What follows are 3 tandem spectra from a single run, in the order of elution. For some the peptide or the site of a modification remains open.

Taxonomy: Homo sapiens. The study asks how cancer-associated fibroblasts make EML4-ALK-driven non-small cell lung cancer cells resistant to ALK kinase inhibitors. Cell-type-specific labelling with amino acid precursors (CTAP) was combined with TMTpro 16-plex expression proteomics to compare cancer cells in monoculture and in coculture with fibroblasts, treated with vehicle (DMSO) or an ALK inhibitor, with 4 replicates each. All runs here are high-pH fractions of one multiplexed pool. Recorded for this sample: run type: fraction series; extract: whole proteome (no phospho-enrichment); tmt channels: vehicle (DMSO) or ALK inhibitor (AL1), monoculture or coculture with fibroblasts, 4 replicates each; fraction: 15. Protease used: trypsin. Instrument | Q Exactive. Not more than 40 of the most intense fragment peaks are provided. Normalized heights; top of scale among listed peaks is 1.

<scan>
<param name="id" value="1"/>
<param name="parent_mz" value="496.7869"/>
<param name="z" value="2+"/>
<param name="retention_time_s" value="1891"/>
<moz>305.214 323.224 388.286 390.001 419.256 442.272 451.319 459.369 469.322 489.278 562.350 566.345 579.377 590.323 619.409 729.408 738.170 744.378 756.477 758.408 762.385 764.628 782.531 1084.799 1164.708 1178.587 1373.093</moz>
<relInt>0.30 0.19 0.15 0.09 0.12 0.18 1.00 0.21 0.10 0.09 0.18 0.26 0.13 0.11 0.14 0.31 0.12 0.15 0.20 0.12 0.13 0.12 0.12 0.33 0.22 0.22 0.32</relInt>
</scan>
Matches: no reliable match

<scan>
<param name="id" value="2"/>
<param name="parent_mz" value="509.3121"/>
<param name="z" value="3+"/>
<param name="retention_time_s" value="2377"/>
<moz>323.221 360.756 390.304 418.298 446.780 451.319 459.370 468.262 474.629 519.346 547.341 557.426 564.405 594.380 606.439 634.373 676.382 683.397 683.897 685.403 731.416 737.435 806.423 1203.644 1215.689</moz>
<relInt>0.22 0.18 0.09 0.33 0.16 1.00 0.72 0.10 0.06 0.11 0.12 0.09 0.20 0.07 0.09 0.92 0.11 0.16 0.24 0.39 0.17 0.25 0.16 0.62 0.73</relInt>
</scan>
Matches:
1. (+304.21)-ITDGDRLK(+304.21) | 0.95
Elemental formula: C54[13C]14H118N14[15N]4O20
Backbone bonds with an ion: 6 of 7
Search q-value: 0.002
Protein match: Sacsin (SACS, Q9NZJ4)
Residues: 2769-2776
Labelled peaks: 360.76 [y3(2+)]; 390.30 [a1]; 418.30 [b1]; 446.78 [y5(2+)]; 451.32 [y1]; 519.35 [b2]; 564.41 [y2]; 634.37 [b3]; 806.42 [b5]

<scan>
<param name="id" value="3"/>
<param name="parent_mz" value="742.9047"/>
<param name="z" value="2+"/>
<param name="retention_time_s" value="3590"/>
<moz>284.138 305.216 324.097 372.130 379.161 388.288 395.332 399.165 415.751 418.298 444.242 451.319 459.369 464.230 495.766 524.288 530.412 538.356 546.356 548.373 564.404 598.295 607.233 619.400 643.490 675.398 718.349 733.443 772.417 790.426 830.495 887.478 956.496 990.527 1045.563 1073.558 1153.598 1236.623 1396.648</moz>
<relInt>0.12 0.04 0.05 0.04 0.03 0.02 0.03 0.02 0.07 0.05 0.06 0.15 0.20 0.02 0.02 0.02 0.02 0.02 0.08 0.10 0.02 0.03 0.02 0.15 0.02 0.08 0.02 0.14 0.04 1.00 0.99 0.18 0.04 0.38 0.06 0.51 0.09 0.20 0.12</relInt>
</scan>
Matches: none found